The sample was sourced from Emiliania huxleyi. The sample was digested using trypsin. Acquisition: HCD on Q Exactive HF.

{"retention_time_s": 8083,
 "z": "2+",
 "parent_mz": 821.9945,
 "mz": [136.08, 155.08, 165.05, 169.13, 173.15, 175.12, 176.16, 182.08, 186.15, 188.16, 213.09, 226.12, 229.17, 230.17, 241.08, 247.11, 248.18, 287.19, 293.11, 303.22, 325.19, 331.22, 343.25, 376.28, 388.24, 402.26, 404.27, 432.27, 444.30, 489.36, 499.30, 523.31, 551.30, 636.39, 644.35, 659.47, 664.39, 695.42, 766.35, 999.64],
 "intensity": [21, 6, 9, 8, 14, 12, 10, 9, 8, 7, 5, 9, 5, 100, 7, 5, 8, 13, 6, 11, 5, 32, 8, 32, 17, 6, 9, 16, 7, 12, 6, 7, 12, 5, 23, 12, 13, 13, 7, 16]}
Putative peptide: (tmt)-TTPDGPSVGLLK(tmt)
Match confidence: 0.99
Also possible: none found
Mods: a TMT 6/10/11-plex tag on the N-terminus and a TMT 6/10/11-plex tag on K12
Formula: C68[13C]8H129N15[15N]2O22
Calculated mass: 1641.9707 Da
Share of listed intensity explained: 49%
Neutral mass: 1641.974 Da
Labelled peaks:
m/z 376.28: y1 +K(tmt)
m/z 489.36: y2 +L
m/z 659.47: y4 +GL
m/z 999.64: y8
m/z 331.22: b1 +(tmt)-T
m/z 432.27: b2 +T
m/z 644.35: b4 +PD
m/z 303.22: a1
m/z 404.27: a2
m/z 230.17: tag ion